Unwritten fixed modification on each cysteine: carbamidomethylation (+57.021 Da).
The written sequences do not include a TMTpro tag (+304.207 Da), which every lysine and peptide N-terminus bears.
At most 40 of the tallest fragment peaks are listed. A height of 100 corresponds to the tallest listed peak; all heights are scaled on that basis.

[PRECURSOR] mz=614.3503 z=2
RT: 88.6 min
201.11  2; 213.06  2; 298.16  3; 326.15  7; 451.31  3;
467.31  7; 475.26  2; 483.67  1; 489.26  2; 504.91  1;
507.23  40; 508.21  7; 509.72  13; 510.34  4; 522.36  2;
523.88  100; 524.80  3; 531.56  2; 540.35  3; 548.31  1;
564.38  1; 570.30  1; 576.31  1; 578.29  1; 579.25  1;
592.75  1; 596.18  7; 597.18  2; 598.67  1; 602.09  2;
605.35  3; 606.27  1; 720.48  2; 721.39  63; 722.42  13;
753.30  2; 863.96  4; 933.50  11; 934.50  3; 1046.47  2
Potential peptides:
#1 AVFVPDIY	0.99
Modifications: only the fixed ones
Chemical formula: C54[13C]7H91N9[15N]2O15
Precursor error: -0.9 ppm
Cleavages seen: 3 of 7
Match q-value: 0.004
Specificity: one end was not made by the enzyme
Order taken from the database: A1-V2, F3-V4, P5-D6, I7-Y8
Ions assigned: 721.39 b4 | 507.23 y4 | 722.42 b4+i | 933.50 b6 | 508.21 y4+i | 934.50 b6+i | 475.26 b2 | 753.30 y6

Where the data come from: Species sampled: Homo sapiens. The peptides result from digestion with trypsin. Run on Orbitrap Eclipse, fragmented with CID. Expect fragment mass errors of up to 0.5 m/z.